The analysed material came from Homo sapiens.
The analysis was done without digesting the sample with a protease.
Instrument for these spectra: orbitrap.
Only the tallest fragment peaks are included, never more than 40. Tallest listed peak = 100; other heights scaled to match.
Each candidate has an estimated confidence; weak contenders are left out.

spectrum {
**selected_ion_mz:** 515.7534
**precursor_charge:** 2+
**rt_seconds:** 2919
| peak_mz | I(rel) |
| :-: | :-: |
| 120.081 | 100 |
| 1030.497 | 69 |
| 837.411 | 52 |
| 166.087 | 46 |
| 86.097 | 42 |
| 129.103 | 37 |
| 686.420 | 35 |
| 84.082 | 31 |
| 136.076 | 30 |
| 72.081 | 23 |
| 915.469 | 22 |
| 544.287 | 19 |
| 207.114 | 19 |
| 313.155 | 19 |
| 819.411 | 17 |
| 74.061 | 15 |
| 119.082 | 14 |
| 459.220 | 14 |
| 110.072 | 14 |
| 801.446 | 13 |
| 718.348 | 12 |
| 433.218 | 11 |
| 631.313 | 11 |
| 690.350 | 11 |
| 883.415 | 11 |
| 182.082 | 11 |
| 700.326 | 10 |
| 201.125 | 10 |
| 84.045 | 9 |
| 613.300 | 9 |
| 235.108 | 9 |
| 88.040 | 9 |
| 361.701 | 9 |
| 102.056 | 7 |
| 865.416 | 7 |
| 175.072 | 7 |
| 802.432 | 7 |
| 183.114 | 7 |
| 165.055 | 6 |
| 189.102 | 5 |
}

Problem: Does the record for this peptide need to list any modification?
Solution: None to report.

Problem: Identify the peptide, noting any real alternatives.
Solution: DSRGKSSFF
ID confidence: confident

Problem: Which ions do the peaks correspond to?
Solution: {"84.082": "immonium K-NH3", "88.040": "a1", "120.081": "immonium F", "166.087": "y1", "175.072": "a2", "313.155": "y2", "433.218": "b8^2+", "544.287": "b5", "613.300": "b6-H2O", "631.313": "b6", "690.350": "a7", "718.348": "b7", "865.416": "b8", "915.469": "y8", "1030.497": "precursor"}

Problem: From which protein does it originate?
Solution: ATP-dependent RNA helicase DDX3X (DDX3X, O00571), residues 77 to 85.

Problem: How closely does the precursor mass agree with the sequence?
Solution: The expected m/z is 515.7513, making the error +4.2 ppm.

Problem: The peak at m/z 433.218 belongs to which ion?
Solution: m/z 433.218 is due to b8^2+, that is, the first 8 residues (DSRGKSSF), charge 2+.

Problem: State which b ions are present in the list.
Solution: b5, b6, b7 and b8.